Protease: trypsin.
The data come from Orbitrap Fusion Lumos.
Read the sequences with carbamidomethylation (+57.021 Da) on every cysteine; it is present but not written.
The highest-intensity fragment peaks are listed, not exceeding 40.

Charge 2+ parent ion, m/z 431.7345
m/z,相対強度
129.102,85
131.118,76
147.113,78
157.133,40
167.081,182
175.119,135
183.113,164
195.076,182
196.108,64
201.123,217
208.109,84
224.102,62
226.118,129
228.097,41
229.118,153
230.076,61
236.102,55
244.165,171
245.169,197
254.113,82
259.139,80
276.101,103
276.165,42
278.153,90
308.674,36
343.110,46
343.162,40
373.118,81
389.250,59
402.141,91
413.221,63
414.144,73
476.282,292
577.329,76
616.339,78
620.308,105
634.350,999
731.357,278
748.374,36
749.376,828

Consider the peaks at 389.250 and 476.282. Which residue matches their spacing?
With a residue mass of 87.032, serine (S) matches the gap of 87.032.

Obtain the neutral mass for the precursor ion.
Evaluating 2 × (m/z − 1.00728) gives 861.454 Da.

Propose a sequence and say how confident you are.
LDGTSLTR (0.99)

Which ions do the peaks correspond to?
175.12 y1; 276.17 y2; 389.25 y3; 476.28 y4; 577.33 y5; 634.35 y6; 749.38 y7; 229.12 b2; 259.14 y2-NH3; 616.34 y6-H2O; 308.67 y6-H2O²⁺; 201.12 a2

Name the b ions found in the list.
b2.